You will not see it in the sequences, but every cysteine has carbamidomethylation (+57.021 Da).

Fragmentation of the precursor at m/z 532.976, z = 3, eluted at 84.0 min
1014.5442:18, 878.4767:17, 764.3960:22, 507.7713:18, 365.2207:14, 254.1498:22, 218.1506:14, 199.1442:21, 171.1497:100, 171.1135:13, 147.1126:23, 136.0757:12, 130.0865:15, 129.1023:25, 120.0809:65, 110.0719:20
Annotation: 171.1497 (a2); 120.0809 (immonium F); 129.1023 (y1-H2O); 147.1126 (y1); 764.3960 (y7); 199.1442 (b2); 110.0719 (immonium H); 1014.5442 (y9); 507.7713 (y9++); 130.0865 (y1-NH3); 218.1506 (y2); 365.2207 (y3); 171.1135 (VA internal)
What it could be:
* VVASILHLGNIDFAK: 90%
Modifications: none | Molecular formula: C74H121N19O20 | Cleavages seen: 6 of 14 | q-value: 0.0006 | From protein: Myosin XI (LOC101253246, A0A3Q7JHR2) | Taxon: Solanum lycopersicum

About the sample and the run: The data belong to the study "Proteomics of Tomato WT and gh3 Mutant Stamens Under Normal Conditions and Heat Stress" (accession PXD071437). Species of origin: Solanum lycopersicum. Conditions of this sample: strain: Micro-Tom; material: stamens from 10 mm floral buds. The sample was digested using trypsin. MS instrument: Q Exactive.